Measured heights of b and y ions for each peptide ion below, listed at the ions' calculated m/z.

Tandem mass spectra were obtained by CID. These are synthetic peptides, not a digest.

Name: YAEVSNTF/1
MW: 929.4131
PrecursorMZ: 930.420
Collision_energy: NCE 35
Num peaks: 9
364.1503 70 b3
381.1768 20 y3
463.2187 160 b4
468.2089 50 y4
550.2507 190 b5
567.2773 60 y5
664.2937 320 b6
696.3199 170 y6
765.3414 999 b7

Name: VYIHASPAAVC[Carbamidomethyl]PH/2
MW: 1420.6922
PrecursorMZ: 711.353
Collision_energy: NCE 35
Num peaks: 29
253.1295 230 y2
263.1390 50 b2
327.6550 20 y6^2
376.2231 20 b3
413.1602 200 y3
455.2160 20 y9^2
505.2769 30 b10^2
512.2286 140 y4
513.2820 330 b4
523.7454 839 y10^2
580.2875 500 y11^2
583.2657 120 y5
584.3191 609 b5
585.2922 170 b11^2
633.8186 50 b12^2
654.3028 130 y6
661.8192 90 y12^2
671.3511 539 b6
751.3556 909 y7
768.4039 10 b7
838.3876 999 y8
839.4410 410 b8
909.4247 699 y9
910.4781 350 b9
1009.5466 470 b10
1046.4836 250 y10
1159.5677 40 y11
1169.5771 579 b11
1266.6300 60 b12

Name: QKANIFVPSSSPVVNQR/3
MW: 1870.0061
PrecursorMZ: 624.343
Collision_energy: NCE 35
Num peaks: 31
351.7003 20 b6^2
356.7086 120 y6^2
400.2247 40 y7^2
401.2345 130 b7^2
417.2205 60 y3
442.2408 10 b4
449.7609 20 b8^2
493.2769 30 b9^2
516.2889 50 y4
535.7831 999 y10^2
536.7929 599 b10^2
555.3250 20 b5
580.3090 300 b11^2
585.3173 60 y11^2
615.3573 180 y5
658.8515 20 y12^2
678.3695 40 b13^2
702.3933 60 b6
712.4100 320 y6
715.3936 10 y13^2
727.9037 40 b14^2
784.9252 130 b15^2
799.4421 60 y7
801.4617 490 b7
848.9545 20 b16^2
886.4741 30 y8
973.5061 40 y9
985.5466 10 b9
1070.5588 170 y10
1072.5786 40 b10
1159.6106 30 b11